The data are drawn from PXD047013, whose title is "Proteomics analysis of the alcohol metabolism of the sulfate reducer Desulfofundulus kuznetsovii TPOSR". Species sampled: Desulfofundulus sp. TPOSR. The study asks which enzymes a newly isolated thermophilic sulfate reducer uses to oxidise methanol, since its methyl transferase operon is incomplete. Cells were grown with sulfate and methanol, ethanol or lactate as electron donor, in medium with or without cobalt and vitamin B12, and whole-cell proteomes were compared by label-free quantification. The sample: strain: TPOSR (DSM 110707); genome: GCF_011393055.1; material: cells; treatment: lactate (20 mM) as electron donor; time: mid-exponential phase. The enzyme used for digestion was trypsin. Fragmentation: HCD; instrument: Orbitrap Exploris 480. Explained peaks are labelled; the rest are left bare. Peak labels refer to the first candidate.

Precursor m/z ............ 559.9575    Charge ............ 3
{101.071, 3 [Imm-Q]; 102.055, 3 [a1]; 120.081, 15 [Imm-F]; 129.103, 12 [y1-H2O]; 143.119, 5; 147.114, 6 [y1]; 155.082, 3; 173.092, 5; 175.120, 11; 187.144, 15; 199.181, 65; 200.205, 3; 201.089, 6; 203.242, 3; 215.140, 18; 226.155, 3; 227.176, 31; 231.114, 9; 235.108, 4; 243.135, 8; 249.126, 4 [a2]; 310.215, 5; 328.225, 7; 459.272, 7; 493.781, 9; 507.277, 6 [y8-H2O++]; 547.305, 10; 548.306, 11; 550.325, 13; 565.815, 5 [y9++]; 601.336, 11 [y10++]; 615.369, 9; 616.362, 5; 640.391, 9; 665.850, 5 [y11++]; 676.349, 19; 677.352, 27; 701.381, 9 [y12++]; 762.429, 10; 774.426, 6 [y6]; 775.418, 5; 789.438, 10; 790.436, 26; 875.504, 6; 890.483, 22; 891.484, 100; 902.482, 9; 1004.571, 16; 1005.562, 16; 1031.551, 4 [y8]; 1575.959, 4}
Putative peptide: EFAEAVEKAEQWLK
Estimated probability: 90%
Also possible: none in contention
Precursor mass error: +5.8 ppm; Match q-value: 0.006